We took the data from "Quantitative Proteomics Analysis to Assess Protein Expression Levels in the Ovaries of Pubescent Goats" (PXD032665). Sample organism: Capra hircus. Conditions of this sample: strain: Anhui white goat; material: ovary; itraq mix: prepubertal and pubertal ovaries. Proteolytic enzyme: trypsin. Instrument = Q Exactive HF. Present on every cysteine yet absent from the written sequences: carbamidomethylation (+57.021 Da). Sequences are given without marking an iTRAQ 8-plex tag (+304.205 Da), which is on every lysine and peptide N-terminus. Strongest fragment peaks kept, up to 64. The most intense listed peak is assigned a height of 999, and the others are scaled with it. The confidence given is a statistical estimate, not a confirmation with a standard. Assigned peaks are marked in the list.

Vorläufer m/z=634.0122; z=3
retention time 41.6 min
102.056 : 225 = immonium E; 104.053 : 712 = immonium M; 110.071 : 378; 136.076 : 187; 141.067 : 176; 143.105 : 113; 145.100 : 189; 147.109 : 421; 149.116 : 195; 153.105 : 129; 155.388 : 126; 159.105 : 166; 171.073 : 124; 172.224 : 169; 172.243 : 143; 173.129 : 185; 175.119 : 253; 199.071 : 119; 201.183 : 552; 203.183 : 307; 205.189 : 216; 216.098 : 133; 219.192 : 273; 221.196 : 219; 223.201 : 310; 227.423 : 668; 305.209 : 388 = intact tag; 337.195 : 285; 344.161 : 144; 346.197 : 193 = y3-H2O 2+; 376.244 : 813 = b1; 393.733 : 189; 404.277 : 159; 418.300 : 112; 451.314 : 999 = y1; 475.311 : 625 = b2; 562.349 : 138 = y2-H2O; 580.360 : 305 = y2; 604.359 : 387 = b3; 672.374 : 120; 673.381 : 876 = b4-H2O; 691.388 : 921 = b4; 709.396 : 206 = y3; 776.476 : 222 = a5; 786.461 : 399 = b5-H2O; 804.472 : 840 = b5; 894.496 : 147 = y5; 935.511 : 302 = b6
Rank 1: AVESLMAANEEK 99%
Modified residues: only the fixed ones | Monoisotopic mass: 1899.0233 Da | Error: -4.5 ppm | Cleavages seen: 10 of 11 | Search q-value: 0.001 | Taxon: Capra hircus | Neutral mass: 1899.015 Da | Residues whose order the peaks leave open: A8-N9